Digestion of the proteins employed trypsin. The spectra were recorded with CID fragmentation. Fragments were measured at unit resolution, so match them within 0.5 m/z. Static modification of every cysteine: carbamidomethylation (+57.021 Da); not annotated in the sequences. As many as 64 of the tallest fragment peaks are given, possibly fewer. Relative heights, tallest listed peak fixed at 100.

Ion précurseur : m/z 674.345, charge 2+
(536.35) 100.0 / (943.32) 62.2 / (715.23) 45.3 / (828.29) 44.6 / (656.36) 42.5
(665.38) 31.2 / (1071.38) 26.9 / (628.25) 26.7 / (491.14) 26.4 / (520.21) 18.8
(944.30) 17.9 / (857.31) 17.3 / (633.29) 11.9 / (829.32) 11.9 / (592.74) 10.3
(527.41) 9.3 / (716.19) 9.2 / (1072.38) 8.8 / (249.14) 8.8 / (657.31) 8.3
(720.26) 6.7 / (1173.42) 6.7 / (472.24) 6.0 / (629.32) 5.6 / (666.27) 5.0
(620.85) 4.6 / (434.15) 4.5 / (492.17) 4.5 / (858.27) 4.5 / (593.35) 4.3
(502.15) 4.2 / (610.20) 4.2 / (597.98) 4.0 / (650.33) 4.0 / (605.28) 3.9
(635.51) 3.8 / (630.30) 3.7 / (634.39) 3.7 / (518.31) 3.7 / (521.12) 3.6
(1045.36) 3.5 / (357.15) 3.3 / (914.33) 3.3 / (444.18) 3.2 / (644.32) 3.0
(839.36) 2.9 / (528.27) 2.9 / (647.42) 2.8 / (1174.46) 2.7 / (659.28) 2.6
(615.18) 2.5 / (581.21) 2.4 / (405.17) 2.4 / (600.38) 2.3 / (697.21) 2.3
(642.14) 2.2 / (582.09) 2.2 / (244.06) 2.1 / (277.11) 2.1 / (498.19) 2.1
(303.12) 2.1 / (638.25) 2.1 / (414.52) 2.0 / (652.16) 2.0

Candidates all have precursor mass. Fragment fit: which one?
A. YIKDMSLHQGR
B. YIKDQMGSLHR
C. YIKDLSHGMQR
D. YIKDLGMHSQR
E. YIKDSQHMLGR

C, which is YIKDLSHGMQR. Totals of matched b and y ions: 13 for A, 12 for B, 21 for C, 16 for D and 12 for E.

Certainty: 99%
Marked peaks:
* 536.35 = y9++
* 943.32 = y8
* 715.23 = y6
* 828.29 = y7
* 665.38 = parent-H2O++
* 1071.38 = y9
* 628.25 = y5
* 491.14 = y4
* 520.21 = b4
* 944.30 = y8 13C
* 857.31 = b7
* 633.29 = b5
* 829.32 = y7 13C
* 592.74 = y10++
* 527.41 = y9-H2O++
* 716.19 = y6 13C
* 1072.38 = y9 13C
* 249.14 = a2
* 720.26 = b6
* 1173.42 = b10
* 472.24 = y8++
* 629.32 = y5 13C
* 434.15 = y3
* 858.27 = b7 13C
* 502.15 = b4-H2O
* 610.20 = y5-H2O
* 605.28 = a5
* 634.39 = b5 13C
* 521.12 = b4 13C
* 1045.36 = b9
* 914.33 = b8
* 839.36 = b7-H2O
* 1174.46 = b10 13C
* 615.18 = b5-H2O
* 405.17 = b3
* 697.21 = y6-H2O
* 277.11 = b2
* 303.12 = y2